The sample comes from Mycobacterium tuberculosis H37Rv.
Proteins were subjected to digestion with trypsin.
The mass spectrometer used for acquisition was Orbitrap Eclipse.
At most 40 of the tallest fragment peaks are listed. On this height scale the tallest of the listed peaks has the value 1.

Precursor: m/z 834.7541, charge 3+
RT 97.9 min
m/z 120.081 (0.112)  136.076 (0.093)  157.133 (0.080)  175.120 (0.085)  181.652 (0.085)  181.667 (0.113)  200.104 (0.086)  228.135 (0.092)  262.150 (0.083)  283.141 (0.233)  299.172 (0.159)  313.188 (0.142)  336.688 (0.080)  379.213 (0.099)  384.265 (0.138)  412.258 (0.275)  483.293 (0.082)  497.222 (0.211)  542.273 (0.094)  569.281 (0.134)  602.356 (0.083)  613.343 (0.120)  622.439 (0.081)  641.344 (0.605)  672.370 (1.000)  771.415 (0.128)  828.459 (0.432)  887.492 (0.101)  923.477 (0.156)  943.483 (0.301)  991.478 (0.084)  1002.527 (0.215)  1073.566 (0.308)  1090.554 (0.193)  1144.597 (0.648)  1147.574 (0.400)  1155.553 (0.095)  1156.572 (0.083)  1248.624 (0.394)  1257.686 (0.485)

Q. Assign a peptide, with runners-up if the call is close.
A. AHGIYVPGQMTVTGFDGVPEALSR (99%)

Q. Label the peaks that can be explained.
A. y1 at 175.120, y2 at 262.150, y6 at 672.370, y6^2+ at 336.688, y8 at 828.459, y9 at 943.483, y10 at 1090.554, y11 at 1147.574, y12 at 1248.624, b4 at 379.213, b5 at 542.273, b6 at 641.344, b9 at 923.477, b11 at 1155.553, b11-H2O^2+ at 569.281, a6 at 613.343, int. PGQ at 283.141, immonium F at 120.081, immonium Y at 136.076

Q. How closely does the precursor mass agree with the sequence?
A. Compared with the calculated m/z (834.7530), the error amounts to +1.3 ppm.